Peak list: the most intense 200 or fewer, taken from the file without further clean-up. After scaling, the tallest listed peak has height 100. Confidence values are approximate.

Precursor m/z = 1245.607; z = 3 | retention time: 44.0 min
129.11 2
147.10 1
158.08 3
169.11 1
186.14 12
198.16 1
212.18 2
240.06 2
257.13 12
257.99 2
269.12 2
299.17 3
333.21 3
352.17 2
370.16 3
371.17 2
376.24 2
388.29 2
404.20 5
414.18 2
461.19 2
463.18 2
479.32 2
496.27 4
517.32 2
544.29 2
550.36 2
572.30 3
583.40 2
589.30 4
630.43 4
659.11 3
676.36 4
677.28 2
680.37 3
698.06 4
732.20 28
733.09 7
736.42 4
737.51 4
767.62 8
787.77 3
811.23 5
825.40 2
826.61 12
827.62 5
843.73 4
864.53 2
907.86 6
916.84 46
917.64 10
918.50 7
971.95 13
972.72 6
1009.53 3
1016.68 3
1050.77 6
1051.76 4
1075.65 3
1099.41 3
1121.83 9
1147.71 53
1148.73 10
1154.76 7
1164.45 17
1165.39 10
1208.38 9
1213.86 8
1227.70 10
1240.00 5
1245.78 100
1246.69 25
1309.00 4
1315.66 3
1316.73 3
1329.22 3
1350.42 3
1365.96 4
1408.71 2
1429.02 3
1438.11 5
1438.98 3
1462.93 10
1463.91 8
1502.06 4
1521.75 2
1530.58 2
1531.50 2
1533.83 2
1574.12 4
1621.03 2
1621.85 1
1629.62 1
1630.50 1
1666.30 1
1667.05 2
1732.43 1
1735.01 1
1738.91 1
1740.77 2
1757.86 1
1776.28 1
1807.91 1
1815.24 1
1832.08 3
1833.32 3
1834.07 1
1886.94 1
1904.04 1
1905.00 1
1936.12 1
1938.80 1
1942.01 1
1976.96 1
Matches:
1) NAAFGQSGGAGSDSNSPGNVQPNSAPSVESHPVLEKLK, 99%
PTMs: none
Formula: C157H248N48O58
Calculated mass: 3733.7932 Da
From protein: YTH domain-containing family protein 1 (YTHDF1, Q9BYJ9)
Organism: Homo sapiens
Precursor neutral mass: 3733.799 Da
Residues whose order the peaks leave open: N1-A2, G8-A10, G11-S16, P17-Q21, P26-E29, S30-H31, P32-V33, K36-K38
Fragment assignments: 158.08 [a2] | 169.11 [b2-NH3] | 186.14 [b2] | 240.06 [b3-NH3] | 257.13 [b3] | 376.24 [a4] | 388.29 [y3] | 404.20 [b4] | 461.19 [b5] | 517.32 [y4] | 572.30 [b6-NH3] | 589.30 [b6] | 630.43 [y5] | 676.36 [b7] | 677.28 [b7 iso1] | 732.20 [y13 2+] | 767.62 [y14 2+] | 811.23 [y15 2+] | 826.61 [y7] | 827.62 [y7 iso1] | 916.84 [y17 2+] | 1050.77 [y9] | 1051.76 [y9 iso1] | 1164.45 [y22 2+] | 1240.00 [prec-H2O 3+] | 1408.71 [b16] | 1438.11 [y28 2+] | 1462.93 [y13] | 1463.91 [y13 iso1] | 1533.83 [y14] | 1621.03 [y15] | 1621.85 [y15 iso1] | 1735.01 [y16] | 1832.08 [y17]

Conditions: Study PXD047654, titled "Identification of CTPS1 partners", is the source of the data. organism=Homo sapiens. Experimental condition: strain: HEK293T; material: cells; extract: GFP-Trap immunoprecipitate, on-bead tryptic digest. The protease here was trypsin. Mass spectrometer: Orbitrap Fusion. Fragmentation method: HCD. Fragment masses are of low resolution, good to about 0.5 m/z.